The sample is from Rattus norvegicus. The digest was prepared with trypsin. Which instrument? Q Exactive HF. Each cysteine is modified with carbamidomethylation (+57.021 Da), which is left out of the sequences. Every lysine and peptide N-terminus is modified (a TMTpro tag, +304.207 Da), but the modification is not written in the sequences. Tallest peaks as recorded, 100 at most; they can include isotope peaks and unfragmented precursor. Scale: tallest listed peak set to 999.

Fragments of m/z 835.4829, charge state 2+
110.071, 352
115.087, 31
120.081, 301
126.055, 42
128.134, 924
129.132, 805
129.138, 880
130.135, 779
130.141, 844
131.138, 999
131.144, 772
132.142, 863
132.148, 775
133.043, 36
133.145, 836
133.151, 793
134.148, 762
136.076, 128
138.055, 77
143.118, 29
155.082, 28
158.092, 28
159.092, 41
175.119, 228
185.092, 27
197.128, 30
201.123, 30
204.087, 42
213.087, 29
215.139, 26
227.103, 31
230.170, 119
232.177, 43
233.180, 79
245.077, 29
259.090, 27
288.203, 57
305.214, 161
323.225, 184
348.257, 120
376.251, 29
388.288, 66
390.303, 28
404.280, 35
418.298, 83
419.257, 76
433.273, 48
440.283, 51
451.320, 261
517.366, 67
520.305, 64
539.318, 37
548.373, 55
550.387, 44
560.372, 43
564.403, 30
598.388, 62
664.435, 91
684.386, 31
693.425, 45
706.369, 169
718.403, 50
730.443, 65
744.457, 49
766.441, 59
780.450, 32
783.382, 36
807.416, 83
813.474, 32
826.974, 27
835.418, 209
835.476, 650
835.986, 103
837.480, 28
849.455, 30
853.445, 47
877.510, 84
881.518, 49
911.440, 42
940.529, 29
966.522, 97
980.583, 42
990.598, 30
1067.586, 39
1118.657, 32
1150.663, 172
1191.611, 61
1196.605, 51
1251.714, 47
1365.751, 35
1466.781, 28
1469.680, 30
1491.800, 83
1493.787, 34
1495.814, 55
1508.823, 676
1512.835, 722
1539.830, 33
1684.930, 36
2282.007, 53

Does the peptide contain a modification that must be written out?
No reportable modification.

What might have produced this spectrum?
NTPLFLQYLTR, 98%

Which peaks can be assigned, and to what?
175.119 y1, 940.529 y7, 1150.663 y9, 1251.714 y10, 419.257 b1, 520.305 b2, 730.443 b4, 877.510 b5, 990.598 b6, 1118.657 b7, 158.092 y1-17, 826.974 precursor-17^2, 120.081 immonium F, 136.076 immonium Y, 305.214 cleaved tag, 128.134 tag reporter, 129.132 tag reporter, 129.138 tag reporter, 130.135 tag reporter, 130.141 tag reporter, 131.138 tag reporter, 131.144 tag reporter, 132.142 tag reporter, 132.148 tag reporter, 133.145 tag reporter, 133.151 tag reporter, 134.148 tag reporter